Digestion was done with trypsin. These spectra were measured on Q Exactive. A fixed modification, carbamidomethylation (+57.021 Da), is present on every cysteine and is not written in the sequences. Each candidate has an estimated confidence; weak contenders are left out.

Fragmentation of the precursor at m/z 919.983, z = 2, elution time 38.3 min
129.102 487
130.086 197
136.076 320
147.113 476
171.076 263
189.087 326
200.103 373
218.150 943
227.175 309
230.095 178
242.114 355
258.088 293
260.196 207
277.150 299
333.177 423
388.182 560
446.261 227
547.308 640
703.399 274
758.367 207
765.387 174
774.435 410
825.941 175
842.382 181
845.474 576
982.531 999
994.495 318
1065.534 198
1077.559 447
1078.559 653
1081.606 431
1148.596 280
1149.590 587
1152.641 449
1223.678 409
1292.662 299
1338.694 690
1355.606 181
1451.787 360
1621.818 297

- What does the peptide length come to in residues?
  Its length is 19 residues.

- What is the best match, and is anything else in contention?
  TSAQLDAAVHAAGVTLDAK
Probability correct: 99%

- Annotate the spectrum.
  {"y1-H2O+": 129.102, "y1-NH3+": 130.086, "y1+": 147.113, "b2-H2O+": 171.076, "b2+": 189.087, "int(AQ)": 200.103, "y2+": 218.150, "b3-H2O+": 242.114, "y3+": 333.177, "b4+": 388.182, "y4+": 446.261, "y5+": 547.308, "y7+": 703.399, "b8+": 758.367, "y8+": 774.435, "y17++": 825.941, "y9+": 845.474, "y10+": 982.531, "b10+": 994.495, "b11+": 1065.534, "y11+": 1081.606, "y12+": 1152.641, "y13+": 1223.678, "b14+": 1292.662, "y14+": 1338.694, "y15+": 1451.787, "b17+": 1621.818}

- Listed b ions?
  b2, b4, b8, b10, b11, b14 and b17.

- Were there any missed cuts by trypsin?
  Missed cleavages: none.